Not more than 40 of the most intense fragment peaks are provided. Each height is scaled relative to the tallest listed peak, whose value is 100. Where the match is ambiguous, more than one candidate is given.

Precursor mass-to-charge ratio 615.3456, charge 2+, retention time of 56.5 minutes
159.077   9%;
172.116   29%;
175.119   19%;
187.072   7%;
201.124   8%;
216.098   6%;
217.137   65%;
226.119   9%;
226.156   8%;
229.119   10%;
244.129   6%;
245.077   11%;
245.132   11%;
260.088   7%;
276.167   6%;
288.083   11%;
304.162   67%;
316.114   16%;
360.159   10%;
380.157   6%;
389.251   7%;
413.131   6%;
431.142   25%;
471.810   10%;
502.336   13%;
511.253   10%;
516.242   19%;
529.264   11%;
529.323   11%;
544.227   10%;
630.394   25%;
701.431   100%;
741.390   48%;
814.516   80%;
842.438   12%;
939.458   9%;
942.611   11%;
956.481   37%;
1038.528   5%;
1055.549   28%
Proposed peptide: (+57.02)-DDKLAQLITR (fair, 80%); alternatively D(+57.02)DKLAQLITR (speculative, 5%)
Neutral mass: 1228.677 Da
Ion assignments for the first candidate:
701.431  y6
814.516  y7
630.394  y5
175.119  y1
502.336  y4
942.611  y8
529.264  b4
288.083  b2
529.323  y9^2+
511.253  b4-18
471.810  y8^2+
260.088  a2
389.251  y3
276.167  y2
244.129  DK internal

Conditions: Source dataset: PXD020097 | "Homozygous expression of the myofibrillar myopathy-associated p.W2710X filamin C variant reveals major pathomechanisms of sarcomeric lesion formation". The sample was sourced from Mus musculus. Sample details: material: soleus muscle fiber sarcoplasm, laser-microdissected; extract: tryptic digest. Digest: trypsin. The mass spectrometer was Q Exactive.